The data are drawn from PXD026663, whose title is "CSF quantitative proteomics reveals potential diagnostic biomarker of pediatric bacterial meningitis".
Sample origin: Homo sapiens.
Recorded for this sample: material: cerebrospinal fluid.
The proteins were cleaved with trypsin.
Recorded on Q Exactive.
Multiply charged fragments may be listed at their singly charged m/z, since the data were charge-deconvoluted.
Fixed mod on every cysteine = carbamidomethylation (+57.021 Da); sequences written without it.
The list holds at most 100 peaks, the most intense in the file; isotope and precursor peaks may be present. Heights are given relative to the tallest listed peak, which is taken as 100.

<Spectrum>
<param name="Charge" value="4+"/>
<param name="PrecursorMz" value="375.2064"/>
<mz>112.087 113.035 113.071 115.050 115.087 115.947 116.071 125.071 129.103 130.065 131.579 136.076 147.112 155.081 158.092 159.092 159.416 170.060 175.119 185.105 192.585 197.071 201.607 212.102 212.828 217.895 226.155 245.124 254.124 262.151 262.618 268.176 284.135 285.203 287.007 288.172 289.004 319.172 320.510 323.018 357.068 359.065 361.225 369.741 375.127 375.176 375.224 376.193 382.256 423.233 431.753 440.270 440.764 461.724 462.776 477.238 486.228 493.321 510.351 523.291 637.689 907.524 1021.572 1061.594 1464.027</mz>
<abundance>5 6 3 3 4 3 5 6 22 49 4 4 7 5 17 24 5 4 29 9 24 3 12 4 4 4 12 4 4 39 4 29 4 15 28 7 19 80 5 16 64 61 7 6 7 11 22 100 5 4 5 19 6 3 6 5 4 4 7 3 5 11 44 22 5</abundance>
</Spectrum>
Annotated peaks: [(112.09, "immonium R-NH3"), (131.58, "y2++"), (158.09, "y1-NH3"), (159.09, "immonium W"), (175.12, "y1"), (212.10, "internal PGG"), (245.12, "y2-NH3"), (262.15, "y2"), (268.18, "b2-NH3"), (285.20, "b2"), (319.17, "y3"), (361.23, "b7++"), (382.26, "b3"), (477.24, "y5"), (493.32, "b4-NH3"), (510.35, "b4"), (907.52, "b8"), (1021.57, "b9")]
Peptide call: KRPKPGGWNTGGSR (confidence 0.99)
Formula: C64H104N24O18; Calculated monoisotopic mass: 1496.7960 Da; Precursor error: +0.3 ppm; Share of listed intensity explained: 34%; Bonds covered: 9 of 13; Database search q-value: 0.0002; Protein's organism: Homo sapiens